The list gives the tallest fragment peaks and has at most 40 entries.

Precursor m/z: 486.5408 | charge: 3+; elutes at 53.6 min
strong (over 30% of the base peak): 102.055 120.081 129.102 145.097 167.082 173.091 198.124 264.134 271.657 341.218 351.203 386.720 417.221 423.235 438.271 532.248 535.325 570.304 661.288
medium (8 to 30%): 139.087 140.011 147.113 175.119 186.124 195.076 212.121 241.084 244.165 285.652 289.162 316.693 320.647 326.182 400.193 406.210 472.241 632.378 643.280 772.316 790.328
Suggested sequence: GKAS(+79.97)PFEEDQNR
How sure: secure
Not ruled out: none
PTMs: phosphorylation on S4 | Calculated mass: 1456.5984 Da | Matched intensity: 39% | Source protein: Pumilio homolog 2 (PUM2, Q8TB72) | Organism: Homo sapiens | Observed mass: 1456.601 Da
Assigned peaks: {"175.119": "y1", "289.162": "y2", "417.221": "y3", "532.248": "y4", "661.288": "y5", "790.328": "y6", "186.124": "b2", "400.193": "y3-NH3", "643.280": "y5-H2O", "772.316": "y6-H2O", "120.081": "b3-H2O++", "326.182": "b4-H3PO4", "423.235": "b5-H3PO4", "212.121": "b5-H3PO4++", "570.304": "b6-H3PO4", "285.652": "b6-H3PO4++", "102.055": "immonium E"}

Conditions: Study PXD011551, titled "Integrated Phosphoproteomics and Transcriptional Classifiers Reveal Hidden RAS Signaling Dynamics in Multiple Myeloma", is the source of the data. Species of origin: Homo sapiens. Sample conditions: health: multiple myeloma; strain: MM.1S; extract: phosphopeptide enrichment (Fe3+-IMAC). Peptides were produced with trypsin as the protease. Measured on Q Exactive Plus (HCD).